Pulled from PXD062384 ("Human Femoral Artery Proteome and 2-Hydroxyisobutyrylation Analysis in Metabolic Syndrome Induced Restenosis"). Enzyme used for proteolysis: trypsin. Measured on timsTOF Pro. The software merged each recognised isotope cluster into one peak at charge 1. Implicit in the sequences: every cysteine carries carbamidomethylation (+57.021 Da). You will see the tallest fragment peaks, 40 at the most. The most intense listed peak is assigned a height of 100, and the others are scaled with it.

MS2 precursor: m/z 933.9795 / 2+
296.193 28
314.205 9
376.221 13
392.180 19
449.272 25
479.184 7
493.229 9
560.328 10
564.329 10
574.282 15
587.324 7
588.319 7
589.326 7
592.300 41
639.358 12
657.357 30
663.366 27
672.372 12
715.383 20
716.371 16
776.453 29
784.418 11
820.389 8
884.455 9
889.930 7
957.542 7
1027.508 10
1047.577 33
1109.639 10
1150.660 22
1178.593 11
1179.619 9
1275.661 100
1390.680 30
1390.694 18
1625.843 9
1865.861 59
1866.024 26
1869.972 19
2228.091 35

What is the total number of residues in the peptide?
Residue count: 17.

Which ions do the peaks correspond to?
376.221 y3 +QTK; 663.366 y6 +TSV; 776.453 y7 +L; 1047.577 y10 +N(deam)GV; 1178.593 y11 +M; 1275.661 y12 +P; 1390.694 y13 +D; 884.455 y16 2+ +TLY; 314.205 b3 +VTL; 592.300 b5 +YD; 820.389 b7 +PM; 296.193 b3-H2O; 574.282 b5-H2O; 392.180 LYD internal; 493.229 TLYD internal

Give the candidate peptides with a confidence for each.
VTLYDPMN(deam)GVLTSVQTK
How sure: probable, 95%
Other possibilities: none

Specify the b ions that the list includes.
b3, b5 and b7.

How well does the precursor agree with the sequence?
The m/z calculates to 933.9795, so the error is 0.0 ppm.

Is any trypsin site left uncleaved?
No missed cleavages.